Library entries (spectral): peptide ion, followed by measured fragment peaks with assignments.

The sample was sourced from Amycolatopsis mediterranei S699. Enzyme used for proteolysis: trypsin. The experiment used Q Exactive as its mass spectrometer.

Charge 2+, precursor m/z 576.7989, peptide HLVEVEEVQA
83.061	1	?
84.045	28	immonium E-H2O
86.097	1	immonium L/I
90.055	4	y1
101.071	22	immonium Q
102.055	26	immonium E
110.071	10	immonium H
117.102	3	?
129.066	1	?
130.050	1	?
178.053	4	?
183.112	4	?
200.102	48	y2-H2O
201.087	42	y2-NH3
201.122	3	int(VE-CO)
207.871	4	?
207.894	1	?
211.107	5	int(VE-H2O)
218.113	27	y2
223.155	8	a2
228.133	14	int(VQ)
229.117	4	int(VE)
241.081	5	int(EE-H2O)
251.150	19	b2
259.092	8	int(EE)
294.145	2	?
300.154	3	y3-NH3
317.182	4	y3
332.207	7	b3-H2O
350.218	12	b3
354.189	4	b6++
357.176	1	int(EVQ)
358.158	3	int(EVE)
366.178	1	?
418.711	2	b7++
451.267	1	a4
457.229	1	int(VEVE)
461.247	1	b4-H2O
479.260	27	b4
550.333	5	?
560.316	2	b5-H2O
586.266	3	?
608.298	3	?
679.371	3	?
689.355	4	b6-H2O
707.371	40	b6
723.328	3	?
737.344	5	?
806.432	1	?
808.418	9	a7
818.399	7	b7-H2O
822.398	1	?
836.413	100	b7
907.483	5	a8
917.462	3	b8-H2O
935.480	17	b8
Probability correct: 99%